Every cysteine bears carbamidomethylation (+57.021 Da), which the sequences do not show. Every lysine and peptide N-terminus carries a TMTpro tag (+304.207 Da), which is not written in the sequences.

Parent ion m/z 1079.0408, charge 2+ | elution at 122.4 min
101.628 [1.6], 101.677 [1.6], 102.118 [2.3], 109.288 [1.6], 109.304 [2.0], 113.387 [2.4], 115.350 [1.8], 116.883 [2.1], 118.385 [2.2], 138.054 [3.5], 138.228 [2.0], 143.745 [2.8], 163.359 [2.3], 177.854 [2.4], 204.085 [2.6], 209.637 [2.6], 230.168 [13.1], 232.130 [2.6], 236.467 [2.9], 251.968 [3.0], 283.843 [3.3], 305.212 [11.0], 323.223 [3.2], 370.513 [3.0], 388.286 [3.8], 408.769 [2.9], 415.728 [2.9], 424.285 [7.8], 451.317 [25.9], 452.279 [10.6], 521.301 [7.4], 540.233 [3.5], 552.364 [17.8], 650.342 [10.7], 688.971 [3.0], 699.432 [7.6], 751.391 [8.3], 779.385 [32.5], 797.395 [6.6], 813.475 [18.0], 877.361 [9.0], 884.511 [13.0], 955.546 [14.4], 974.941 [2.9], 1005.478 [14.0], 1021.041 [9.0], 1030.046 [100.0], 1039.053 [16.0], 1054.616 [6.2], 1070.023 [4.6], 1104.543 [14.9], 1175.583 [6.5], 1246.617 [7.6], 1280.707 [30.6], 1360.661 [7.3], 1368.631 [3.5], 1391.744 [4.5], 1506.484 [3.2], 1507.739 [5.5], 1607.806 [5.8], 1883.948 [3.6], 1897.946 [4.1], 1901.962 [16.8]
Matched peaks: 451.317 y1, 552.364 y2, 699.432 y3, 813.475 y4, 884.511 y5, 955.546 y6, 1054.616 y7, 1280.707 y9, 452.279 b1, 877.361 b4, 1391.744 y10-H2O, 1607.806 y12-H3PO4, 521.301 b2-H3PO4, 650.342 b3-H3PO4, 779.385 b4-H3PO4, 1005.478 b6-H3PO4, 1104.543 b7-H3PO4, 1175.583 b8-H3PO4, 1246.617 b9-H3PO4, 1360.661 b10-H3PO4, 1507.739 b11-H3PO4, 424.285 a1, 1030.046 prec-H3PO4²⁺, 1070.023 prec-H2O²⁺, 305.212 whole tag
Putative peptide: FS(ph)EEPEVAANFTK
Posterior probability: 0.99
Formula: C82[13C]14H148N17[15N]4O32P; Calculated monoisotopic mass: 2156.0688 Da; Mass error: -0.8 ppm; Intensity explained: 71%; Bonds covered: 9 of 12; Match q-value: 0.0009; Measured neutral mass: 2156.067 Da

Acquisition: enzyme=trypsin. Fragmentation = HCD.